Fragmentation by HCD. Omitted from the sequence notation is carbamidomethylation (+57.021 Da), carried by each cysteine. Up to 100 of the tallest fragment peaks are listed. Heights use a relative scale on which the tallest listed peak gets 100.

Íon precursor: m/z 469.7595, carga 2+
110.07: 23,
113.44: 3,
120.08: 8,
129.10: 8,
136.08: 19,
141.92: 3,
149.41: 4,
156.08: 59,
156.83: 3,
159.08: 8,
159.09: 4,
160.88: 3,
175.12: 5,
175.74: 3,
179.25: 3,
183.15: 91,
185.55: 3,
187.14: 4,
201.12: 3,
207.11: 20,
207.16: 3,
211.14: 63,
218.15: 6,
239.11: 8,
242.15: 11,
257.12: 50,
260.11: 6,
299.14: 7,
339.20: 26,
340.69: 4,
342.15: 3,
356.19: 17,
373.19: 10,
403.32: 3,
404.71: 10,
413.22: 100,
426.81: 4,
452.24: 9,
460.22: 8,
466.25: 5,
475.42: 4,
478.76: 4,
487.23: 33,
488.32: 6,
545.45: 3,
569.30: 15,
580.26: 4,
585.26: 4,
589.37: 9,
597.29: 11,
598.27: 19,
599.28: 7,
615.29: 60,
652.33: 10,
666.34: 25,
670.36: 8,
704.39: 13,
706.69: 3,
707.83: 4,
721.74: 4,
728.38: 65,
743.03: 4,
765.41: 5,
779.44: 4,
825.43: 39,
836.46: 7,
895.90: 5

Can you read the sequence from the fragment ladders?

The precursor has m/z 469.7595 and charge 2+, which gives a neutral mass of 937.504 Da.

y series read C-terminus first; origin at water plus a proton (19.018):
y1 156.08: +137.06 = H
y2 257.12: +101.04 = T
y3 356.19: +99.07 = V
y4 487.23: +131.04 = M
y5 615.29: +128.06 = Q
y6 728.38: +113.09 = L/I
y7 825.43: +97.05 = P
The whole peptide (MH+) lies 113.08 above the last y ion, matching L/I

The sequence assigned to this spectrum is LPLQMVTH, and its computed mass is 937.506 Da. The masses do not tell L from I, so that choice is not read from the ladders.

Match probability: 99%
Peak labels:
mz,ion
110.07,imm(H)
156.08,y1+
183.15,a2+
201.12,VT internal
211.14,b2+
239.11,y2-H2O+
242.15,LQ internal
257.12,y2+
260.11,QM internal
299.14,y5-H2O++
339.20,PLQ internal
356.19,y3+
373.19,LQM internal
404.71,y7-NH3++
413.22,y7++
460.22,QMVT internal
487.23,y4+
598.27,y5-NH3+
615.29,y5+
728.38,y6+
825.43,y7+